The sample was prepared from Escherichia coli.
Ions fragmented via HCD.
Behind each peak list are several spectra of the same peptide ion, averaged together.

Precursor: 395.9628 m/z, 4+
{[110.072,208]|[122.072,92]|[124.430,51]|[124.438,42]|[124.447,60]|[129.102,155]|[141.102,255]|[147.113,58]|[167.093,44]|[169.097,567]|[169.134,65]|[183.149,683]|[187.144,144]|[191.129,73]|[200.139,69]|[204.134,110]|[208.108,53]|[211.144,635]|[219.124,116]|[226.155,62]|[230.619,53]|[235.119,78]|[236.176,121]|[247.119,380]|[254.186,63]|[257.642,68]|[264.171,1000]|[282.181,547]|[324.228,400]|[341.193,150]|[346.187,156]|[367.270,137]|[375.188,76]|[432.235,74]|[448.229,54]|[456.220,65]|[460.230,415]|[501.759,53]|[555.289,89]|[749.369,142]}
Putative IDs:
  PHVNVGT(me)IGHVDHGK (prob. 0.90)
PTMs: methylation on T7; Residues the ladder does not order: P1-H2, V3-N4, V5-I8, G9-H10
Marked peaks: H immonium at 110.072; y1-H2O at 129.102; y3 at 341.193; y7 at 749.369; y2 at 204.134; y5 at 555.289; b2 at 235.119; y7++ at 375.188; y4 at 456.220; y1 at 147.113; b4 at 448.229